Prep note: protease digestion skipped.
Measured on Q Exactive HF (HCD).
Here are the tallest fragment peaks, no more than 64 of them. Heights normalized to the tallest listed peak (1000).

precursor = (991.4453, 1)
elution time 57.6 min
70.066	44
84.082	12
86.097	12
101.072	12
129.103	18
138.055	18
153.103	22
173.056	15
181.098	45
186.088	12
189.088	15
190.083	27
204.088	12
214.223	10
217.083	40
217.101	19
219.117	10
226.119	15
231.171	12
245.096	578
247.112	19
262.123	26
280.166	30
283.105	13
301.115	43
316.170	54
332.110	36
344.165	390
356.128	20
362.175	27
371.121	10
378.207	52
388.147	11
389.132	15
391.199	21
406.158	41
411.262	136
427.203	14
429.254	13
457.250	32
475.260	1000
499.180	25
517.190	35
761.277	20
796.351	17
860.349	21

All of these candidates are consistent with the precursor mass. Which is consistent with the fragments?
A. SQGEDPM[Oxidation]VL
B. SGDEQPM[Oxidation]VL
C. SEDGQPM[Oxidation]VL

The answer is C, SEDGQPM[Oxidation]VL.

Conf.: near certain
Assigned peaks: 475.26 y4, 245.10 internal-PM[Oxidation], 344.17 internal-PM[Oxidation]V, 411.26 y4-CH4SO, 378.21 y3, 70.07 Imm-P, 301.12 internal-DGQ, 217.08 b2, 332.11 b3, 517.19 b5, 457.25 y4-H2O, 499.18 b5-H2O, 860.35 b8, 761.28 b7, 247.11 internal-M[Oxidation]V, 217.10 internal-PM[Oxidation]-CO, 796.35 b8-CH4SO, 189.09 a2, 173.06 internal-DG, 389.13 b4, 226.12 internal-QP, 101.07 Imm-Q, 231.17 y2, 186.09 internal-GQ, 86.10 Imm-L/I, 371.12 b4-H2O, 219.12 internal-M[Oxidation]V-CO